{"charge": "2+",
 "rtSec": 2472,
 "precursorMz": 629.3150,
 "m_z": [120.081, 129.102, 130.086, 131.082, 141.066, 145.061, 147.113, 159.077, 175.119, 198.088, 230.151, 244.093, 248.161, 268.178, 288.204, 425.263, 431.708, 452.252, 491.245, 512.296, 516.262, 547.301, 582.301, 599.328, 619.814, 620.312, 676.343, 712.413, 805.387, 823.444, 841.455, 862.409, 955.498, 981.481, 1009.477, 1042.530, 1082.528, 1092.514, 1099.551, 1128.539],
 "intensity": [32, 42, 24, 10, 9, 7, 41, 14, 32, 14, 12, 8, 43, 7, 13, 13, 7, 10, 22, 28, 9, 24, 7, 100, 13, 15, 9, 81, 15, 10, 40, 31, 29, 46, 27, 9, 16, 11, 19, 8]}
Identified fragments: 175.12: y1, 288.20: y2, 425.26: y3, 512.30: y4, 599.33: y5, 712.41: y6, 841.46: y7, 955.50: y8, 1042.53: y9, 1099.55: y10, 159.08: b2, 582.30: y5-NH3, 823.44: y7-H2O, 1082.53: y10-NH3, 141.07: b2-H2O, 198.09: b3-H2O, 131.08: a2, 620.31: p-H2O(2+), 145.06: internal-SG, 244.09: internal-NE
Candidate sequences:
- ASGSNELSSHIR (high, 99%)
Molecular formula: C50H84N18O20; Mass error: +3.6 ppm; Explained intensity: 52%; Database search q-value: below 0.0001; Protein: ATPase AAA-type core domain-containing protein (HMPREF0397_1131, D5RD46); Species: Fusobacterium nucleatum; Observed mass: 1256.615 Da; Residues whose order the peaks leave open: A1-S2
Probable second peptide in the scan: KRFDEEGFTK (2+), giving 147.11: y1, 248.16: y2, 452.25: y4, 547.30: b4, 676.34: b5, 805.39: b6, 862.41: b7, 1009.48: b8, 1128.54: y9

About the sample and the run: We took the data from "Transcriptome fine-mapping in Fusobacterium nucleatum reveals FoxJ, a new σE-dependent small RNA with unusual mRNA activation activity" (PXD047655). Biological source: Fusobacterium nucleatum subsp. nucleatum ATCC 23726. Sample conditions: strain: ATCC 23726; material: cells; genome: NZ_CP028109.1. Peptides were produced with trypsin as the protease. How were the spectra acquired? On Orbitrap Fusion, using HCD.